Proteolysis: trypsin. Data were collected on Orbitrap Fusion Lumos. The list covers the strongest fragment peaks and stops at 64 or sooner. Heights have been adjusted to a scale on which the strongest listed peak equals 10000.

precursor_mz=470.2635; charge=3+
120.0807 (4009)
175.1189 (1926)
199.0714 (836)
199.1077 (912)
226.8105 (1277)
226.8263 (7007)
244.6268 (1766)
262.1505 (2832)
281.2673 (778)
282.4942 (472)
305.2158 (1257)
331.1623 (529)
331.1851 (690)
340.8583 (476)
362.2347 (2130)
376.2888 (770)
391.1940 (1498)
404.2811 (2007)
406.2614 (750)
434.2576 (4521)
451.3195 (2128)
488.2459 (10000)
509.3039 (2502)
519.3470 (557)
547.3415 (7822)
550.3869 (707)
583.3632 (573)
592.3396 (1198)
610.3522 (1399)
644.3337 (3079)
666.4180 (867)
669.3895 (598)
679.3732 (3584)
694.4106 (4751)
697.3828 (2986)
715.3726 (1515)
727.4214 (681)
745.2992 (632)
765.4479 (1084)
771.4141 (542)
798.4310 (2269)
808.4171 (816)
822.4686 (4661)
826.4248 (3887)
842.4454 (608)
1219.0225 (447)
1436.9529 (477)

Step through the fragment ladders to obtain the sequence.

With m/z 470.2635 and charge 3+, the precursor has a neutral mass of 1407.769 Da.

y series, C-terminal end first, starting from the mass of water plus a proton (19.018):
y1 175.1189: +156.1011 = R
y2 262.1505: +87.0316 = S
y3 391.1940: +129.0435 = E
y4 488.2459: +97.0519 = P
y(n) 644.3337: +156.0878 = a mass that would fit R, or G + V
y(n) 715.3726: +71.0389 = A
Last y -> MH+ (whole peptide): 693.40 = unidentified residues

We read the b series from the N-terminus, starting from a proton (1.007):
b1 434.2576: +433.2503 = E with the terminal +304.21
b2 547.3415: +113.0839 = L/I
b3 694.4106: +147.0691 = F
b4 765.4479: +71.0373 = A
b5 822.4686: +57.0207 = G

Across the two ladders, b 822.4686 to the complement of y 488.2459: 99.07 = V

Calculated mass 1407.768 Da; matched peptide [TMTpro]-ELFAGVPESR. The mass differences alone cannot distinguish L from I.

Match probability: 99%
Annotation:
mz,ion
488.2459,y4
547.3415,b2
694.4106,b3
822.4686,b5
434.2576,b1
120.0807,Imm-F
644.3337,y6
262.1505,y2
175.1189,y1
244.6268,y4++
715.3726,y7
391.1940,y3
305.2158,cleaved tag
765.4479,b4
666.4180,a3
406.2614,a1
519.3470,a2